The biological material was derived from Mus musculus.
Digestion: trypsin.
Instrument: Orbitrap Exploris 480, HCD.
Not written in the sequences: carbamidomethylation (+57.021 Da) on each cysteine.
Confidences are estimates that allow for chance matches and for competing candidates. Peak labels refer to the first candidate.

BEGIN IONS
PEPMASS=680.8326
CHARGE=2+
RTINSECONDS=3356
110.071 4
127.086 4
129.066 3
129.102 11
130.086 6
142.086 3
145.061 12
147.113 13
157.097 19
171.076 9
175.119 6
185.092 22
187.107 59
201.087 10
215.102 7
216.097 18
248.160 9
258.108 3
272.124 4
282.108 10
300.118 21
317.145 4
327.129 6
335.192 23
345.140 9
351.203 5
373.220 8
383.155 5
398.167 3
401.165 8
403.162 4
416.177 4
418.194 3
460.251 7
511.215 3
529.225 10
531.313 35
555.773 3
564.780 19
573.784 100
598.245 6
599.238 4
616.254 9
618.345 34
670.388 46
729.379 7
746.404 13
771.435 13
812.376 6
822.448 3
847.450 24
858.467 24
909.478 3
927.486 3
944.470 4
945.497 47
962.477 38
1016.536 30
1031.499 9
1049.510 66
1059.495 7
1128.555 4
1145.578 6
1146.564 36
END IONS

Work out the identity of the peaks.
145.061 -> b_2 | 175.119 -> y_1 | 216.097 -> b_3 | 258.108 -> int GAQ[Deamidated] | 272.124 -> int AQ[Deamidated]A | 317.145 -> a_4 | 327.129 -> b_4-H2O | 345.140 -> b_4 | 373.220 -> y_3 | 398.167 -> b_5-H2O | 416.177 -> b_5 | 460.251 -> y_4 | 564.780 -> y_11-NH3++ | 670.388 -> y_6 | 771.435 -> y_7 | 858.467 -> y_8 | 927.486 -> y_9-H2O | 945.497 -> y_9 | 1016.536 -> y_10 | 1128.555 -> y_11-NH3 | 1145.578 -> y_11

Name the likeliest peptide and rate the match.
SGAQ[Deamidated]ASSTPLSPTR - 90%

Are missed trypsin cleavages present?
The peptide contains none.

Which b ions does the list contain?
b2, b3, b4 and b5.

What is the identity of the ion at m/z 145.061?
m/z 145.061 is identified as b_2, representing the first 2 residues (SG), charge 1+.

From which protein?
Prelamin-A/C (Lmna, P48678), residues 12 to 25.